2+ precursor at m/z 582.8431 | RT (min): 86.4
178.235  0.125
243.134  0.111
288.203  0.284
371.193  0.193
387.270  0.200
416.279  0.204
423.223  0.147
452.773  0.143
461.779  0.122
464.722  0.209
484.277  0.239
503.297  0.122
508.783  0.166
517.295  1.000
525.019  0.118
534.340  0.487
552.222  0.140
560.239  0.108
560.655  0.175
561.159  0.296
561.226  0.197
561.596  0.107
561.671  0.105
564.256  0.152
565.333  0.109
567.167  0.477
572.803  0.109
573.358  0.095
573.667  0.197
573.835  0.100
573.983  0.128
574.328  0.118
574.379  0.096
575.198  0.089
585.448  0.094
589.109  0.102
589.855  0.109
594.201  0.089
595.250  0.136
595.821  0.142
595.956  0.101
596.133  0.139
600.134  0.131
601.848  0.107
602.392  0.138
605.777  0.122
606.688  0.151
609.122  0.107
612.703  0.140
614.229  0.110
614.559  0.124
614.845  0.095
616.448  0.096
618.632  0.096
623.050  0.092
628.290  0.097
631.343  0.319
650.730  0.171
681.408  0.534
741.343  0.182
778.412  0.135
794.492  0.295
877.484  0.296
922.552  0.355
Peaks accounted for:
- 243.134: b2
- 288.203: y2
- 371.193: b3
- 387.270: y3
- 461.779: y7²⁺
- 484.277: b4
- 508.783: b8-NH3²⁺
- 517.295: b8²⁺
- 534.340: y4
- 573.835: parent-H2O²⁺
- 574.328: parent-NH3²⁺
- 631.343: b5
- 681.408: y5
- 778.412: b6
- 794.492: y6
- 877.484: b7
- 922.552: y7
Ranking:
1. IEQLFFVRL: 0.99
PTMs: none; Elemental formula: C57H89N13O13; Theoretical neutral mass: 1163.6703 Da; Bond coverage: 7 of 8; Neutral mass: 1163.672 Da; Order not fixed by the main ion series: I1-E2

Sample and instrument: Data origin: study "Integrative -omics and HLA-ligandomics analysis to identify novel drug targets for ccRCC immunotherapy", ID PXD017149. Species of origin: Homo sapiens. Recorded for this sample: material: kidney tumor tissue; clinical group: clear cell renal cell carcinoma. Protease: none. Spectra from LTQ Orbitrap, fragmentation method CID.